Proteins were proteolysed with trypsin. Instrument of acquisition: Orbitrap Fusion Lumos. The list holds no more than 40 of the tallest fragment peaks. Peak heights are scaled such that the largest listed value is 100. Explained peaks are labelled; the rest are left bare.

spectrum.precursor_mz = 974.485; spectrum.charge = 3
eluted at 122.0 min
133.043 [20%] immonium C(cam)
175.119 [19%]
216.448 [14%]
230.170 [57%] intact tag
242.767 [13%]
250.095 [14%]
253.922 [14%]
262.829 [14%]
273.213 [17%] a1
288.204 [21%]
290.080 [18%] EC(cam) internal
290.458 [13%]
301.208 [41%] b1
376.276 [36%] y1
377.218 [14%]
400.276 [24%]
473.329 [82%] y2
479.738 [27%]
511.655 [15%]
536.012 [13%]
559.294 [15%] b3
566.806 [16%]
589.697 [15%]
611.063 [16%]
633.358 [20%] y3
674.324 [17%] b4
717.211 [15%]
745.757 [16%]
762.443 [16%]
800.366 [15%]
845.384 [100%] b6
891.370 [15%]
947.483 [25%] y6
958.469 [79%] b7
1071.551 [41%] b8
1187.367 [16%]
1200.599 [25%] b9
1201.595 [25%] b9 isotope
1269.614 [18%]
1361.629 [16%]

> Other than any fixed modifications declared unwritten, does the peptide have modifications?
Yes. To report: a TMT 6/10/11-plex tag on the N-terminus, carbamidomethylation on C10, carbamidomethylation on C20 and a TMT 6/10/11-plex tag on K22.

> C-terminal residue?
Lysine (K)

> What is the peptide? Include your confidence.
(tmt)-AEEDGNLLEC(cam)ISTLAEAENC(cam)PK(tmt) (prob. 99%)

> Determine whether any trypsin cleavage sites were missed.
Zero.

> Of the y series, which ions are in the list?
y1, y2, y3 and y6.

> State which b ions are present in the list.
b1, b3, b4, b6, b7, b8 and b9.

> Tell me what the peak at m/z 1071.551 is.
m/z 1071.551 = b8; the first 8 residues (AEEDGNLL), charge 1+.